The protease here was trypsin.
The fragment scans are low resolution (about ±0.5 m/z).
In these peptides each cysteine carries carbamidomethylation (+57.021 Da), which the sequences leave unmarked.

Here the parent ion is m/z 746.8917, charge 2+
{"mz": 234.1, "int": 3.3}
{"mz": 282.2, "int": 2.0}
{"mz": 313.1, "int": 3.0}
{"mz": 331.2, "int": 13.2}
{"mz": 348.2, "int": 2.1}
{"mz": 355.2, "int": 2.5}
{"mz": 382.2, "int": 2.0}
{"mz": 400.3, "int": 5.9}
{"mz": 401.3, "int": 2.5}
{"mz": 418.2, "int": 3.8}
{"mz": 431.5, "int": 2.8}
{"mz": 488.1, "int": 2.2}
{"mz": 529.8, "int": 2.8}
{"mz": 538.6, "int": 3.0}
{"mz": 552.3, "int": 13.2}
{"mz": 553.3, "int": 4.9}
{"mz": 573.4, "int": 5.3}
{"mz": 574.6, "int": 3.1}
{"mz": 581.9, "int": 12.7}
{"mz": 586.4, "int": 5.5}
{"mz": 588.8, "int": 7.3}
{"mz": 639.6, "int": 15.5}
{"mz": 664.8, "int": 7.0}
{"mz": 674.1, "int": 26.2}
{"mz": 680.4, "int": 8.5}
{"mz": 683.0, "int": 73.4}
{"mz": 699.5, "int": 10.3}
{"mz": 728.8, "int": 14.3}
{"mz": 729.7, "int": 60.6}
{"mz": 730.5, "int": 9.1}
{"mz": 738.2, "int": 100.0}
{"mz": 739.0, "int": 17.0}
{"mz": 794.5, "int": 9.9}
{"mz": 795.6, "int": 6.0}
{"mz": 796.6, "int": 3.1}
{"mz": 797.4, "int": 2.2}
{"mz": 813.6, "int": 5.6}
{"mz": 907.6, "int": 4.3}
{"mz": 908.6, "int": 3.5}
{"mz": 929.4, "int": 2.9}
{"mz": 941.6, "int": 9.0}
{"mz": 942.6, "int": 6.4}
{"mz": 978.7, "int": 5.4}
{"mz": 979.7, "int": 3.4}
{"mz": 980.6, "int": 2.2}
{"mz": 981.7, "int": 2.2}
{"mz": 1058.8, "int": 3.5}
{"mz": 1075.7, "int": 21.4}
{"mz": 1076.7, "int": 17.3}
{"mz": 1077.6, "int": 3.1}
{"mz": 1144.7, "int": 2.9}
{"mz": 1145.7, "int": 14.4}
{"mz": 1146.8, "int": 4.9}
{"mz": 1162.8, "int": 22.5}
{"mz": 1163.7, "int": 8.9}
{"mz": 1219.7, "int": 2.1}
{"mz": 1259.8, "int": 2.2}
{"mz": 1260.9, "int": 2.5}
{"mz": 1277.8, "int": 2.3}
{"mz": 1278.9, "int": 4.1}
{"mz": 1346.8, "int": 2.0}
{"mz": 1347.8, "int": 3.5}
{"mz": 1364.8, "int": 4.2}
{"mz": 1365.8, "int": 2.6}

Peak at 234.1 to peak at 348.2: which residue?
Between the peaks lies a gap of 114.1, matching asparagine (N), for which the residue mass is 114.0.

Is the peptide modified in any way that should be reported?
No modifications to list.

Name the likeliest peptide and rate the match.
KSDSPALNKGFNSK
Probability: 99%
Alternative assignments: nothing close

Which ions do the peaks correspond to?
  738.2 prec-H2O²⁺
  683.0 y13²⁺
  674.1 b13²⁺ or y13-H2O²⁺
  1162.8 y11
  1075.7 y10
  1076.7 y10+i
  639.6 y12²⁺
  1145.7 b11
  331.2 b3
  552.3 y5
  581.9 y11²⁺
  699.5 b7
  794.5 y7
  941.6 b9
  1163.7 y11+i
  680.4 y6
  942.6 b9+i
  400.3 b4-H2O
  813.6 b8
  586.4 b6
  978.7 y9
  1146.8 b11+i
  553.3 y5+i
  907.6 y8
  1364.8 y13
  418.2 b4
  1347.8 y13-NH3
  979.7 y9+i
  234.1 y2
  1144.7 y11-H2O
  1365.8 y13+i
  1277.8 y12
  981.7 b10-NH3
  348.2 y3